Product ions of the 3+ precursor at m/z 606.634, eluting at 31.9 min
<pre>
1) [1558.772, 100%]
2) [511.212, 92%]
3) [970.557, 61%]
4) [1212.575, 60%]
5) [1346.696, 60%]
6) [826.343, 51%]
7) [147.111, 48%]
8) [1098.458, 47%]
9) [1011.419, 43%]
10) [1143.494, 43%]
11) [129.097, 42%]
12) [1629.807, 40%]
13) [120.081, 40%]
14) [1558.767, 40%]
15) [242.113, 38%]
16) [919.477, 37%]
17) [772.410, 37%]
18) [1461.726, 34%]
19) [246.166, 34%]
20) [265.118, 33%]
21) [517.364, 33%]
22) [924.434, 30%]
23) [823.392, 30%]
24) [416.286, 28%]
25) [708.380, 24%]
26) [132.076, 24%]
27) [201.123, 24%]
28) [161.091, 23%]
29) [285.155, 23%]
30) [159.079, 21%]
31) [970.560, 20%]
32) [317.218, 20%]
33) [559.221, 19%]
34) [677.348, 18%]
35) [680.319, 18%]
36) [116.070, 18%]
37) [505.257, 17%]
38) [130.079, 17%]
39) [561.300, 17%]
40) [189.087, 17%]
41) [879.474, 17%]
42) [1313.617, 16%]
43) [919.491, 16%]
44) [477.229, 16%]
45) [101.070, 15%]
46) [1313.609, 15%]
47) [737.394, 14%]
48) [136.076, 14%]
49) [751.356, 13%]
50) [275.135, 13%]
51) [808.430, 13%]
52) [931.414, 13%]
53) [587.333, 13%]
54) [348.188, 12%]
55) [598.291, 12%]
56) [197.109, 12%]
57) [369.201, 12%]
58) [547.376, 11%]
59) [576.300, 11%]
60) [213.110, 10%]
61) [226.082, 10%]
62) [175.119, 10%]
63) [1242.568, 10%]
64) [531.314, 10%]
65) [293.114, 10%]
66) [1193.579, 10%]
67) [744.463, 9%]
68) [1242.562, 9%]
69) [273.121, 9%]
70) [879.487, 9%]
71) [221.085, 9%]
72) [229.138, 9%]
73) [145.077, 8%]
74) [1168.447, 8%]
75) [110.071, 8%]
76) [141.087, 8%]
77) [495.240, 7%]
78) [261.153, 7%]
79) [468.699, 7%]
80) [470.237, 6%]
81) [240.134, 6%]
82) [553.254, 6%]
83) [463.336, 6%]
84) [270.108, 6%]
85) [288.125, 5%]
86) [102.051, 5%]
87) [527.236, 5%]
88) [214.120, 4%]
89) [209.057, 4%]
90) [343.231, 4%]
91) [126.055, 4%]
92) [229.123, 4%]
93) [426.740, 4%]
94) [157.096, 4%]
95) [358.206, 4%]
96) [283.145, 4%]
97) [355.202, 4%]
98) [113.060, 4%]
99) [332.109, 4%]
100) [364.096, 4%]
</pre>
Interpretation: STAPDTRPVAAAC[Methylthio]N[Deamidated]VAVK
Estimated probability: 95%
Close rivals: none close
Modified residues: methylthio (MMTS) blocking on C13 and deamidation on N14
Formula: C75H128N22O26S2
Share of listed intensity explained: 23%
Neutral mass: 1816.880 Da
Identified fragments: 1558.772 [y15], 1346.696 [y13], 147.111 [y1], 1629.807 [y16], 242.113 [b3-H2O], 1461.726 [y14], 416.286 [y4], 161.091 [a2], 317.218 [y3], 189.087 [b2], 751.356 [y7], 531.314 [y5], 470.237 [PDTR internal], 214.120 [AAA internal]

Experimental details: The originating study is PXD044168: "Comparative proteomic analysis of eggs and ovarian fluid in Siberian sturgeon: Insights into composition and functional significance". Organism: Acipenser baerii. The sample was digested using trypsin. Measured on Orbitrap Exploris 480.